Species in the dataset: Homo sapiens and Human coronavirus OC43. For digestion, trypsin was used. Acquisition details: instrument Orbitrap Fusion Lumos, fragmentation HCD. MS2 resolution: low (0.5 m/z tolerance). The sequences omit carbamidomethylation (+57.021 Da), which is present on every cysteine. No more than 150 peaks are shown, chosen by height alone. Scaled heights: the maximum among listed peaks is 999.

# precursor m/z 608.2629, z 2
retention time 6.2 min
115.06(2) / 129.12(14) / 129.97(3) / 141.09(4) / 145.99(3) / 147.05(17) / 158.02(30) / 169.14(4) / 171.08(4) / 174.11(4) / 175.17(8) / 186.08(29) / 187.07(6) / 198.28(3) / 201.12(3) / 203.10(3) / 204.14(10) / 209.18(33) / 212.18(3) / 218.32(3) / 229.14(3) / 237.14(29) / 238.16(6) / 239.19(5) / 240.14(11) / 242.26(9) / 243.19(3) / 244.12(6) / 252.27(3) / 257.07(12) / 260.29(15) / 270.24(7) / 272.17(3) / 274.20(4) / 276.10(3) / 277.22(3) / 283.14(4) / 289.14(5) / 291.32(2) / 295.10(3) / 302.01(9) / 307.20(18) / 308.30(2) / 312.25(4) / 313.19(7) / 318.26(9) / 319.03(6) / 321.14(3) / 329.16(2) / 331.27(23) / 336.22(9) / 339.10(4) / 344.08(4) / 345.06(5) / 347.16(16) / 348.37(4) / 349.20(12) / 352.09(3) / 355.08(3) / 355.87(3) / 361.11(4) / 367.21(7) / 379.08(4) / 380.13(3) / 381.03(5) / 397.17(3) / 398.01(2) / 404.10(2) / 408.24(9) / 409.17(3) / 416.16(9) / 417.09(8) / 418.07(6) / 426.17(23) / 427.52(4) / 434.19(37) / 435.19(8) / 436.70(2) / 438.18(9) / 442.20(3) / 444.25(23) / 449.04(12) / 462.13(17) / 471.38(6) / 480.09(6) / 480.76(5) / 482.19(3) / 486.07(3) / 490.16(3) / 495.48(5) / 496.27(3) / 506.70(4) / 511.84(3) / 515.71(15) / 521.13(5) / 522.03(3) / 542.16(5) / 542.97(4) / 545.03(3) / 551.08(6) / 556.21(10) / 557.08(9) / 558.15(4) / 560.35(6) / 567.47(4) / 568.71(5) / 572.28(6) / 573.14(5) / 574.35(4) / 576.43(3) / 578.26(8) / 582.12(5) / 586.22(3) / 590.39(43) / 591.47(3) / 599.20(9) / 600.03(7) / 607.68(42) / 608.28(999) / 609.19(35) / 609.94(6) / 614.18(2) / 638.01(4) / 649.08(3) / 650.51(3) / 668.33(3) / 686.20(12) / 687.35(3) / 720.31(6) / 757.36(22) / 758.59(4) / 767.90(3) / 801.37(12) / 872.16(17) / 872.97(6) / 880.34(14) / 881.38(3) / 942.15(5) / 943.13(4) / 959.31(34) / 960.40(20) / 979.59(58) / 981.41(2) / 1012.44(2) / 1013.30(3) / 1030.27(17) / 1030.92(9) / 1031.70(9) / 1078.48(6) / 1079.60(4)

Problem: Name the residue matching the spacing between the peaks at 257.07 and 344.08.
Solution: Delta = 87.01; match: serine (S) (residue mass 87.03).

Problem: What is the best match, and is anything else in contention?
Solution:
* NAASDAEMNHR: 99%

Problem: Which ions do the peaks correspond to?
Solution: 959.31 (y_8); 158.02 (a_2); 186.08 (b_2); 426.17 (y_3); 757.36 (y_6); 960.40 (y_8 isotope); 872.16 (y_7); 1030.27 (y_9); 515.71 (y_9++); 257.07 (b_3); 686.20 (y_5); 240.14 (b_3-NH3); 408.24 (y_3-H2O); 599.20 (p-H2O++); 175.17 (y_1); 480.09 (y_8++); 872.97 (y_7 isotope); 344.08 (b_4); 312.25 (y_2); 169.14 (b_2-NH3); 229.14 (a_3); 409.17 (y_3-H2O isotope); 295.10 (y_2-NH3); 687.35 (y_5 isotope); 1012.44 (y_9-H2O)

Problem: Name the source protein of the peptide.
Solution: A-kinase anchor protein 13 (AKAP13, Q12802, Homo sapiens), residues 1571 to 1581.